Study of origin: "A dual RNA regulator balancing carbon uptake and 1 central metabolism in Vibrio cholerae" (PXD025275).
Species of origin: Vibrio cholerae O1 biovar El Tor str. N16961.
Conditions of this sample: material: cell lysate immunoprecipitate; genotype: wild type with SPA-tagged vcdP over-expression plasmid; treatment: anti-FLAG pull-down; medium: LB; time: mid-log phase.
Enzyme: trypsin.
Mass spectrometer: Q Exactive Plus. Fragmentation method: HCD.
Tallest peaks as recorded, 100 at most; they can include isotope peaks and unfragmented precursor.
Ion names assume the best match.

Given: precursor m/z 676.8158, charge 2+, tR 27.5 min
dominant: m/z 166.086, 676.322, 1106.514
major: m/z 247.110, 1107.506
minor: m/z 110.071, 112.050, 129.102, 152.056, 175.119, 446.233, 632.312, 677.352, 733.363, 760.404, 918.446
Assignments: 175.119: y1; 446.233: y4; 632.312: y5; 733.363: y6; 918.446: y8; 1106.514: y10; 247.110: b2
Likeliest peptide: VM(ox)STGQTWGVDR - firm
Chemical formula: C56H89N17O20S; Precursor error: -1.5 ppm; Backbone bonds with an ion: 6 of 11; Source protein: Elongation factor 4 (lepA, Q9KPB0); Organism: Vibrio cholerae; Residues the ladder does not order: V1-M2, S3-T4, G5-Q6, G9-D11